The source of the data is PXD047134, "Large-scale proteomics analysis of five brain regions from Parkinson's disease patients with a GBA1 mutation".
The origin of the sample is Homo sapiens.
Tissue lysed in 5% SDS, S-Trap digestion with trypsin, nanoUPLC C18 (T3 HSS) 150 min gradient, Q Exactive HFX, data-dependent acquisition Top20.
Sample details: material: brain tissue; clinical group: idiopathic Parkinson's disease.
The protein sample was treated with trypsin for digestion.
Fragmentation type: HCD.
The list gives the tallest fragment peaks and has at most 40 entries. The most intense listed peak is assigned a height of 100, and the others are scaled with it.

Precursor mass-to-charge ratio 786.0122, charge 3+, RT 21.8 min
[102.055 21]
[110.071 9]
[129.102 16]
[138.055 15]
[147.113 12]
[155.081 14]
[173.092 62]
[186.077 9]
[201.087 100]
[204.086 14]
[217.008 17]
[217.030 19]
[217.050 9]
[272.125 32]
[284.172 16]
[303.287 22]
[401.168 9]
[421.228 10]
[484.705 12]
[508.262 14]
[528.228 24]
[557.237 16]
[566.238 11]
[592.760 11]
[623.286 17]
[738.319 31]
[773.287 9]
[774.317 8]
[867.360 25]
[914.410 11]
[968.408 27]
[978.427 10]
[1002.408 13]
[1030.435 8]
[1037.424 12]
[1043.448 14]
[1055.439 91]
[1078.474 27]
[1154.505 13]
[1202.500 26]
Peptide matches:
1) AEAEENEKETAVSTEDDSHHK [99%]
Molecular formula: C94H146N28O43 | Monoisotopic mass: 2355.0099 Da | Mass error: +2.1 ppm | Matched intensity: 80% | From protein: SPARC-like protein 1 (SPARCL1, Q14515)
Peaks accounted for: immonium E = 102.06, immonium H = 110.07, y1-H2O = 129.10, y1 = 147.11, a2 = 173.09, b2 = 201.09, b3 = 272.13, y2 = 284.17, b4 = 401.17, y3 = 421.23, y8++ = 484.71, y4 = 508.26, y9++ = 528.23, b10-H2O++ = 557.24, b10++ = 566.24, b11-H2O++ = 592.76, y5 = 623.29, y6 = 738.32, b7 = 773.29, y7 = 867.36, y8 = 968.41, y17++ = 978.43, b9 = 1030.44, y9-H2O = 1037.42, y9 = 1055.44, y19++ = 1078.47, y10 = 1154.51, b11 = 1202.50